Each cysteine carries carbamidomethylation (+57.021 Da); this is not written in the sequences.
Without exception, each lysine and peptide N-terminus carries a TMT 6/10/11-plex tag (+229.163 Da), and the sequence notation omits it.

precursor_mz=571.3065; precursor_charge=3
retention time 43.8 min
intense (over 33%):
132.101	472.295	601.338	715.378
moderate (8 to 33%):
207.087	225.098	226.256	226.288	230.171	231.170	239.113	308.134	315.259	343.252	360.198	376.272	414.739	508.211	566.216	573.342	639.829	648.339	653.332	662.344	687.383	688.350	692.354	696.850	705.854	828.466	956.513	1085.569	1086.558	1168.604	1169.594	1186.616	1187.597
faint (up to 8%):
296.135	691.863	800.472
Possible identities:
* LEENLQETHSAVL - 0.99
Modified residues: only the fixed ones | Molecular formula: C71[13C]4H123N18[15N]O26 | Calculated monoisotopic mass: 1710.8991 Da | Error: -0.8 ppm | Intensity explained: 79% | Cleavages seen: 12 of 12 | Protein match: Solute carrier family 35 member F2 (SLC35F2, Q8IXU6) | Residues: 362-374 | Stretches of unproven order: none
What each peak is:
y1: 132.101
HS-H2O internal: 207.087
HS internal: 225.098
intact tag: 230.171
y2: 231.170
TH internal: 239.113
HSA internal: 296.135
a1: 315.259
b1: 343.252
b2: 472.295
a3: 573.342
b3: 601.338
b9-H2O(2+): 653.332
b9(2+): 662.344
a4: 687.383
b10-H2O(2+): 696.850
b10(2+): 705.854
b4: 715.378
a5: 800.472
b5: 828.466
b6: 956.513
b7: 1085.569
b8-H2O: 1168.604
b8-NH3: 1169.594
b8: 1186.616

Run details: The sample analysed here came from Homo sapiens. Sample details: strain: SaOS-2; material: osteosarcoma cells; tmt mix: MST4 overexpression and empty vector control, three replicates each. The proteins underwent trypsin digestion. MS instrument: Orbitrap Fusion | fragmentation: HCD.